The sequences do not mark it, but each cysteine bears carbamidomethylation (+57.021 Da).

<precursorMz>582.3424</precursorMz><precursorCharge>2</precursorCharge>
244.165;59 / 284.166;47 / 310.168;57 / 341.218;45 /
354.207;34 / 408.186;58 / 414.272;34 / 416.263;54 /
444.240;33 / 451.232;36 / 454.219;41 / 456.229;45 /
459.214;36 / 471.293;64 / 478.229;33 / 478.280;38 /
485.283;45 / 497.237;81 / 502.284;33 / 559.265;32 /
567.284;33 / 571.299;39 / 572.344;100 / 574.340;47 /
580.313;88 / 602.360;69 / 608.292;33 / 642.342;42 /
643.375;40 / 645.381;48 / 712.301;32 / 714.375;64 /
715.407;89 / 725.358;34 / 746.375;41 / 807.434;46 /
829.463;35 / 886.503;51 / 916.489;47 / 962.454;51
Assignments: 244.17 (y2+), 341.22 (b3+), 478.28 (b4+), 807.43 (b7+), 574.34 (b5-NH3+)
Call: IVQHLESIPK - highly likely
Mods: none | Formula: C53H90N14O15 | Monoisotopic mass: 1162.6710 Da | Backbone bonds with an ion: 4 of 9 | Stretches of unproven order: I1-Q3, L5-S7, P9-K10

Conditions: The biological source of the sample is Arabidopsis thaliana. Conditions of this sample: extract: IgG bead affinity purification, in-gel tryptic digest. The protein sample was treated with trypsin for digestion. The instrument was maXis.